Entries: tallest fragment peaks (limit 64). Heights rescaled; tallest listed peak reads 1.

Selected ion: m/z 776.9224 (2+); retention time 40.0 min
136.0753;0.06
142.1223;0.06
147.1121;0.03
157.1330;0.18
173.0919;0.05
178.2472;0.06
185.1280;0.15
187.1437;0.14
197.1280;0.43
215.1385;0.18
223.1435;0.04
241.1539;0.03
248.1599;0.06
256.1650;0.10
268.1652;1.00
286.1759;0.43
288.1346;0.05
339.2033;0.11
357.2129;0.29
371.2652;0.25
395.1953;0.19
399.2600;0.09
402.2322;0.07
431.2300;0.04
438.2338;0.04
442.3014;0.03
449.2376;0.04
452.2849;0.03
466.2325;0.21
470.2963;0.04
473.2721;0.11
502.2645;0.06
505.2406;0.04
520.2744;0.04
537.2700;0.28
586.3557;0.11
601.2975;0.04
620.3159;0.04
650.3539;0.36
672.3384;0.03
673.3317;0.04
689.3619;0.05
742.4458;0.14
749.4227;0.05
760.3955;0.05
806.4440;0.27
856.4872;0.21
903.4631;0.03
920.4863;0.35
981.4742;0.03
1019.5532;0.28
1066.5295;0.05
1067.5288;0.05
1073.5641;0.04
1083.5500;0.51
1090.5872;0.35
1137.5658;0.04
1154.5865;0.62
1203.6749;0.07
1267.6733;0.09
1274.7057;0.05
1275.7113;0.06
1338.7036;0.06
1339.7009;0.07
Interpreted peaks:
Imm-Y 136.0753
y_1+ 147.1121
internal AI-CO 157.1330
internal TA 173.0919
internal AI 185.1280
a_2+ 187.1437
b_2-H2O+ 197.1280
b_2+ 215.1385
y_2+ 248.1599
internal AIA 256.1650
b_3-H2O+ 268.1652
b_3+ 286.1759
internal TAIA 357.2129
a_4+ 371.2652
y_3+ 395.1953
b_4+ 399.2600
y_4-CH4SO+ 402.2322
a_5+ 442.3014
b_5-H2O+ 452.2849
y_4+ 466.2325
b_5+ 470.2963
y_5-CH4SO+ 473.2721
y_5+ 537.2700
y_6-CH4SO+ 586.3557
y_6+ 650.3539
y_8-CH4SO+ 742.4458
y_7+ 749.4227
y_8+ 806.4440
y_9-CH4SO+ 856.4872
y_9-NH3+ 903.4631
y_9+ 920.4863
y_10-CH4SO+ 1019.5532
y_10-NH3+ 1066.5295
y_10-NH3+ isotope 1067.5288
y_10+ 1083.5500
y_11-CH4SO+ 1090.5872
y_11-NH3+ 1137.5658
y_11+ 1154.5865
y_12-CH4SO+ 1203.6749
y_12+ 1267.6733
y_13-CH4SO+ 1274.7057
y_13-CH4SO+ isotope 1275.7113
y_13+ 1338.7036
y_13+ isotope 1339.7009
Suggested sequence: ITAIAYNGVLAAM[+15.9949]TK - 0.99
Mods: oxidation on M13
Elemental formula: C69H117N17O21S
Theoretical neutral mass: 1551.8331 Da
Share of listed intensity explained: 90%
Backbone bonds with an ion: 13 of 14
Precursor neutral mass: 1551.830 Da

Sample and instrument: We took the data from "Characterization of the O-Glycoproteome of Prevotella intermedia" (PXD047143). The material is from Prevotella intermedia ATCC 25611 = DSM 20706. Sample details: strain: ATCC 25611. Proteins were cut into peptides with trypsin. Acquisition was done on Orbitrap Fusion Lumos.